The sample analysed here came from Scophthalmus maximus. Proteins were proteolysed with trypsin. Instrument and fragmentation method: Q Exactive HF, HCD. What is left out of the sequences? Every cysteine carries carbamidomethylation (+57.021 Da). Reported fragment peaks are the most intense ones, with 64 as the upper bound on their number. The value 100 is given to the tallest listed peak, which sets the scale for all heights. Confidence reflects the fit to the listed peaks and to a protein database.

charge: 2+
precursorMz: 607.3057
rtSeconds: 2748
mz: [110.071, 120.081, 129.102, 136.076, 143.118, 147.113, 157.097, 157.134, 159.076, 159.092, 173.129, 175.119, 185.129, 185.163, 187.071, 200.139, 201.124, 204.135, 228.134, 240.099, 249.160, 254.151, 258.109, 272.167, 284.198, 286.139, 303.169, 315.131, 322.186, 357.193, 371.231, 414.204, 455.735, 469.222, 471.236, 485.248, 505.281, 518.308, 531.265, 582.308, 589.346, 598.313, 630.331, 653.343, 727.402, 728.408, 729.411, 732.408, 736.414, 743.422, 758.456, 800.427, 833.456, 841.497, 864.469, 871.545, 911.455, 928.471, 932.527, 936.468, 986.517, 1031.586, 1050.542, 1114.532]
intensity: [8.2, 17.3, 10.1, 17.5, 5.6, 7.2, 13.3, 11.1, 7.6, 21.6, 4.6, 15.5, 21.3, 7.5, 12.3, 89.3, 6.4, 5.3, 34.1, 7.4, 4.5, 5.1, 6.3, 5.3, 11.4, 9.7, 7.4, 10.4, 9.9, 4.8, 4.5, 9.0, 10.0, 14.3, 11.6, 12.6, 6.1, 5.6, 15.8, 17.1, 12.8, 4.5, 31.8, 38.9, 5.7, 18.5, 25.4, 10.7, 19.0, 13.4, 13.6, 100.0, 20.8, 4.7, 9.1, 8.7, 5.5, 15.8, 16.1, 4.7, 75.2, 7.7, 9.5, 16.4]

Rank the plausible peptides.
VGEQFALM(ox)FR (0.99)

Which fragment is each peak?
imm F 120.08, a(2) 129.10, b(2) 157.10, y(1) 175.12, b(3) 286.14, int. GEQ 315.13, y(2) 322.19, y(3) 469.22, y(4)-64 518.31, y(4) 582.31, y(5)-64 589.35, y(5) 653.34, y(6)-64 736.41, y(7)-64 864.47, y(7) 928.47, y(9)-64 1050.54, y(9) 1114.53

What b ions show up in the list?
b2 and b3.

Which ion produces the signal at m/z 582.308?
That's y(4) at m/z 582.308, in other words the last 4 residues (LMFR), charge 1+.